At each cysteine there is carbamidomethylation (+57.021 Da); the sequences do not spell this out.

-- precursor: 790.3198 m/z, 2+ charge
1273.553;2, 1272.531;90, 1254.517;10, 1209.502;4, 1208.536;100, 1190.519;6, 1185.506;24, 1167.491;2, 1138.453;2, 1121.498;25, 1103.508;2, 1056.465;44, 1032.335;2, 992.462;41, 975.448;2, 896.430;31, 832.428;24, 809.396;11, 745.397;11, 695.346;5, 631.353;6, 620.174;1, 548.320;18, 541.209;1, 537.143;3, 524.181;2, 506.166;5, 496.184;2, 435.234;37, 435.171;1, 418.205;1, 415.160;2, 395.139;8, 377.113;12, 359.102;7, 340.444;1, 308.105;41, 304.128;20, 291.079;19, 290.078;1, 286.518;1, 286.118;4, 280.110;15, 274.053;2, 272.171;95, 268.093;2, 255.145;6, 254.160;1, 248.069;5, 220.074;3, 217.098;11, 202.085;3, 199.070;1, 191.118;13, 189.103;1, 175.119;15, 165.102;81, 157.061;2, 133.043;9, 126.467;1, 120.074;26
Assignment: FCSECSNM[+15.9949]LYPR [secure]
Chemical formula: C65H98N18O22S3
Theoretical neutral mass: 1578.6265 Da
Error: -0.9 ppm
Matched intensity: 77%
Bond coverage: 10 of 11
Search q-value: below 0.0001
Assigned peaks:
1273.553;2 "unassigned", 1272.531;90 "y10", 1254.517;10 "y10-H2O", 1209.502;4 "unassigned", 1208.536;100 "y10-CH4SO", 1190.519;6 "unassigned", 1185.506;24 "y9", 1167.491;2 "y9-H2O", 1138.453;2 "unassigned", 1121.498;25 "y9-CH4SO", 1103.508;2 "unassigned", 1056.465;44 "y8", 1032.335;2 "unassigned", 992.462;41 "y8-CH4SO", 975.448;2 "unassigned", 896.430;31 "y7", 832.428;24 "y7-CH4SO", 809.396;11 "y6", 745.397;11 "y6-CH4SO", 695.346;5 "y5", 631.353;6 "y5-CH4SO", 620.174;1 "unassigned", 548.320;18 "y4", 541.209;1 "unassigned", 537.143;3 "internal CSEC", 524.181;2 "b4", 506.166;5 "b4-H2O", 496.184;2 "a4", 435.234;37 "y3", 435.171;1 "unassigned", 418.205;1 "y3-NH3", 415.160;2 "unassigned", 395.139;8 "b3", 377.113;12 "internal CSE", 359.102;7 "internal CSE-H2O", 340.444;1 "unassigned", 308.105;41 "b2", 304.128;20 "unassigned", 291.079;19 "unassigned", 290.078;1 "internal EC", 286.518;1 "unassigned", 286.118;4 "unassigned", 280.110;15 "a2", 274.053;2 "unassigned", 272.171;95 "y2", 268.093;2 "unassigned", 255.145;6 "y2-NH3", 254.160;1 "y2-H2O", 248.069;5 "internal CS", 220.074;3 "internal CS-CO", 217.098;11 "unassigned", 202.085;3 "unassigned", 199.070;1 "unassigned", 191.118;13 "unassigned", 189.103;1 "unassigned", 175.119;15 "y1", 165.102;81 "unassigned", 157.061;2 "unassigned", 133.043;9 "imm. C(cam)", 126.467;1 "unassigned", 120.074;26 "unassigned"

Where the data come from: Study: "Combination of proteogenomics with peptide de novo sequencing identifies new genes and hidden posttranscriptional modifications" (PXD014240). The analysed material came from Sordaria macrospora. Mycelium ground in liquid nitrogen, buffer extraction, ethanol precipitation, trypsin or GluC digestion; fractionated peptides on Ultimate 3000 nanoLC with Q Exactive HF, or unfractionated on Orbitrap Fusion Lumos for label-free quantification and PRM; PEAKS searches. The sample: strain: R19027 (wild type); genotype: wild type; genome: PRJNA391581; material: mycelium; time: 7 days; medium: BMM liquid medium; method: trypsin digestion, pH 8. Digest: trypsin.